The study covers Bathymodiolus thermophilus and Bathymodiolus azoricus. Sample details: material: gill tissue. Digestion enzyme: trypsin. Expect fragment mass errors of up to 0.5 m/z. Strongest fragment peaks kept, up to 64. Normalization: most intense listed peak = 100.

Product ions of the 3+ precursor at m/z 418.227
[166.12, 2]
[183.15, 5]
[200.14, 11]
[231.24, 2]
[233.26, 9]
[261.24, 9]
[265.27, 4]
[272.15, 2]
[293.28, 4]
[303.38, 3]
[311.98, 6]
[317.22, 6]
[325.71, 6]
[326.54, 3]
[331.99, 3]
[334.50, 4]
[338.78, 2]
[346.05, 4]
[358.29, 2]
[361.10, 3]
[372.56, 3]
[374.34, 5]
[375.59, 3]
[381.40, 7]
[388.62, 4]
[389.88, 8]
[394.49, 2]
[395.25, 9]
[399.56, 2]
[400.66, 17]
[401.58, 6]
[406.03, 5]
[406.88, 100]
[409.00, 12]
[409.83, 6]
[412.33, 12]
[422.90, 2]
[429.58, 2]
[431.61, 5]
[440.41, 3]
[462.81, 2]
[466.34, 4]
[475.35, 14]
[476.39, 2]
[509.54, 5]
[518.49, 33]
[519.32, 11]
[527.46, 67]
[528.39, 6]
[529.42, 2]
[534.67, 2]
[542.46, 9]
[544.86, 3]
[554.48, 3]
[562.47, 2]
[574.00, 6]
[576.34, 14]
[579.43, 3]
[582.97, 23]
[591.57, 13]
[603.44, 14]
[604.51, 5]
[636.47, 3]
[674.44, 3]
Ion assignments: 261.24 = y2 | 374.34 = y3 | 475.35 = y4 | 603.44 = y5 | 674.44 = y6 | 527.46 = y9²⁺ | 591.57 = y10²⁺ | 200.14 = b2 | 466.34 = b4 | 579.43 = b5 | 389.88 = b7²⁺ | 518.49 = y9-H2O²⁺ | 412.33 = parent-H2O³⁺ | 476.39 = y4 13C | 604.51 = y5 13C
Call: AQEHLAQTLNK
Reliability: near certain, 99%
Modifications: none
Formula: C53H89N17O18
Theoretical neutral mass: 1251.6571 Da
Share of listed intensity explained: 37%